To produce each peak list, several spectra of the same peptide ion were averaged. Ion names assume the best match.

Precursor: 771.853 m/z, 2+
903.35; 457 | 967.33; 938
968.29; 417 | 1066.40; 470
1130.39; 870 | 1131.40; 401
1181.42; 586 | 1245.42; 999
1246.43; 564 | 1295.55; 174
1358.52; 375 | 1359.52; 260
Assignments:
1245.42	y(10)
967.33	y(8)
1130.39	y(9)
1246.43	y(10) 13C
968.29	y(8) 13C
1131.40	y(9) 13C
1358.52	y(11)
1359.52	y(11) 13C
Rank 1: IALDYDQEM[Oxidation]ETAK
Conf.: fairly confident
Other candidates: none
Modifications: oxidation on M9
Bonds covered: 4 of 12

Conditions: The sample material stems from Zea mays. Precursor fragmentation: HCD. Fragment tolerance: 0.5 m/z.